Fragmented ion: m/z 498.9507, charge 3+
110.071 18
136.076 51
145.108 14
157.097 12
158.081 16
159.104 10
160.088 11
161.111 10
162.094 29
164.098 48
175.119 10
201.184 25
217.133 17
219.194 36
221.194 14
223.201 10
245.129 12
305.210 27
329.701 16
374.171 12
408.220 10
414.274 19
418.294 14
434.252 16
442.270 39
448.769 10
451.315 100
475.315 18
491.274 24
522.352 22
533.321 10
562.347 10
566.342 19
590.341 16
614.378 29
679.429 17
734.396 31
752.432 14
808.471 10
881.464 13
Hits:
* [iTRAQ8plex]-EGVSGFYK[iTRAQ8plex] (almost certain, 99%)
Mods: an iTRAQ 8-plex tag on the N-terminus and an iTRAQ 8-plex tag on K8 | Calculated monoisotopic mass: 1493.8340 Da | Error: -2.5 ppm | Share of listed intensity explained: 38% | Cleavages seen: 6 of 7 | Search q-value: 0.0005
Annotated peaks:
451.315	y1
614.378	y2
434.252	b1
491.274	b2
590.341	b3
734.396	b5
881.464	b6
562.347	a3
136.076	imm(Y)
305.210	intact tag

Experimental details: Sample origin: Phaeodactylum tricornutum. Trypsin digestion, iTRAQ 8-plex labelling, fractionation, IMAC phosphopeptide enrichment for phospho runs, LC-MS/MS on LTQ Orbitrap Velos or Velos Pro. The sample: material: cells. The sample was digested using trypsin. Source instrument: LTQ Orbitrap Velos.